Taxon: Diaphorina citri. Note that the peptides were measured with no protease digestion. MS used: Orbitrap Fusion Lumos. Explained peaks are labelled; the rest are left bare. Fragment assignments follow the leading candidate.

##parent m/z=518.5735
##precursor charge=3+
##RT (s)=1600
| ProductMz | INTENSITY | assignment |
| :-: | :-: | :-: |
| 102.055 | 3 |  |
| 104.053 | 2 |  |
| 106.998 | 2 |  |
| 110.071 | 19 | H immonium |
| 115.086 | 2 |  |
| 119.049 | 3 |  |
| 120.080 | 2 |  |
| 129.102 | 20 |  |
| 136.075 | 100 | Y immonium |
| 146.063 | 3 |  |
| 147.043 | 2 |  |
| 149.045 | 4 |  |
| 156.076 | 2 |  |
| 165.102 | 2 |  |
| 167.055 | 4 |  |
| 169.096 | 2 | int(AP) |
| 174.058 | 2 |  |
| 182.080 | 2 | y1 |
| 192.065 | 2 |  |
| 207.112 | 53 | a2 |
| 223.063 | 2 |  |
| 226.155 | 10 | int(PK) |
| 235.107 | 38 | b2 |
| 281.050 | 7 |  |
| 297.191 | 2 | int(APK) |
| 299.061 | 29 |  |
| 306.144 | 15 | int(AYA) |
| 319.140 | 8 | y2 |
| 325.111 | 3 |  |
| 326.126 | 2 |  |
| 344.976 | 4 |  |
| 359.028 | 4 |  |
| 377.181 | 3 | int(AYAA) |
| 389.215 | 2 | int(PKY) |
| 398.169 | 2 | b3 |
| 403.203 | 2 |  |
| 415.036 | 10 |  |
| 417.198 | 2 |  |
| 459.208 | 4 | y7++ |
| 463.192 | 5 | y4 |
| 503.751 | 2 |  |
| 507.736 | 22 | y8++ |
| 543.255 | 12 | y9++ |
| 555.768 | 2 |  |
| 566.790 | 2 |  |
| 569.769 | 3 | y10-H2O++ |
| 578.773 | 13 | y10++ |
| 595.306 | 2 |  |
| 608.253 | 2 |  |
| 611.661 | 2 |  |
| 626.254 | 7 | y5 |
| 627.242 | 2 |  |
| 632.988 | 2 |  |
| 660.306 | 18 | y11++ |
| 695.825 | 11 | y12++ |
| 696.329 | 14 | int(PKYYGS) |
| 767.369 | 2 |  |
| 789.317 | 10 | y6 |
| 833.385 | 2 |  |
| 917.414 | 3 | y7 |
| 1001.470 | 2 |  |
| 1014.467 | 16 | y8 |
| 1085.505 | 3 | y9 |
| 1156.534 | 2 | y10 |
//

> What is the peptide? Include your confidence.
YAYAAPKYYGSHY (99%)

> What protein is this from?
Uncharacterized protein LOC103512796 (LOC103512796, A0A1S4EG08), residues 169 to 181; the same sequence is also encoded elsewhere (other genes: 2).

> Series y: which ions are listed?
y1, y2, y4, y5, y6, y7, y8, y9, y10, y11 and y12.

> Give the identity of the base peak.
Ion: Y immonium. m/z: 136.075. Corresponds to the immonium ion of tyrosine.

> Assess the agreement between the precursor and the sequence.
The computed m/z is 518.5735; the error is therefore 0.0 ppm.